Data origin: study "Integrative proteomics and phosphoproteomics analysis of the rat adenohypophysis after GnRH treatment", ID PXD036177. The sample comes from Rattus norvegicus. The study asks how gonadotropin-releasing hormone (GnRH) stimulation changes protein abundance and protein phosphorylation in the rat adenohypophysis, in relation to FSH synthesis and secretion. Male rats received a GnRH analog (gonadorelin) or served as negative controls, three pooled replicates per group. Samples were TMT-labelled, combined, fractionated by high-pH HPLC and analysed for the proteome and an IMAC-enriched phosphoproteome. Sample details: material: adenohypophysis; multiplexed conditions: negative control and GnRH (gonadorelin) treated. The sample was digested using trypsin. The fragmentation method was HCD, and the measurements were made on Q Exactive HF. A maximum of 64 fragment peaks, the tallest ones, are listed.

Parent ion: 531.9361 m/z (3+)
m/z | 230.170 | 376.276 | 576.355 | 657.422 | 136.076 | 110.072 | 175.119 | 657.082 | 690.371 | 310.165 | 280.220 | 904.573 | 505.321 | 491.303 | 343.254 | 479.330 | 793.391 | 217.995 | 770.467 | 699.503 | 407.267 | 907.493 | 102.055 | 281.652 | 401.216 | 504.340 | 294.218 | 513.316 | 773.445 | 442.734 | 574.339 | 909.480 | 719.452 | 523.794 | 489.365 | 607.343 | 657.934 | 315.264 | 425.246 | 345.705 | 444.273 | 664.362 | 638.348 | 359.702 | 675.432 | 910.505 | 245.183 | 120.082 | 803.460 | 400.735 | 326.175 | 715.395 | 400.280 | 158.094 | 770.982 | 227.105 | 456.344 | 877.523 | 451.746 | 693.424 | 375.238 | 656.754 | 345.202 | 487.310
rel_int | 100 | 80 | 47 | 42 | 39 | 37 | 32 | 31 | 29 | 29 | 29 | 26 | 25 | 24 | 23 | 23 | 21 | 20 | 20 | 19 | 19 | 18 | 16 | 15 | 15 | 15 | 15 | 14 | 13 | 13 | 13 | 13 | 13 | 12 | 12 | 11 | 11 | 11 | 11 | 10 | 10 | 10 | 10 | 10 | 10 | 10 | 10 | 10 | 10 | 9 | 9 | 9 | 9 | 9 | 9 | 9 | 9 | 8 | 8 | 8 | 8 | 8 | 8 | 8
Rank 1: (tmt)-VDYGEYM(ox)DK(tmt)
Estimated confidence: high, 99%
Runners-up: -
PTMs: a TMT 6/10/11-plex tag on the N-terminus, oxidation on M7 and a TMT 6/10/11-plex tag on K9
Chemical formula: C65[13C]8H110N12[15N]2O23S
Bond coverage: 7 of 8
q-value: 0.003
Protein's organism: Rattus norvegicus
Measured neutral mass: 1592.786 Da
Order taken from the database: V1-D2
Ion assignments: 376.276 (y1) | 491.303 (y2) | 638.348 (y3) | 444.273 (b2) | 607.343 (b3) | 664.362 (b4) | 793.391 (b5) | 102.055 (imm. E) | 136.076 (imm. Y) | 230.170 (tag ion)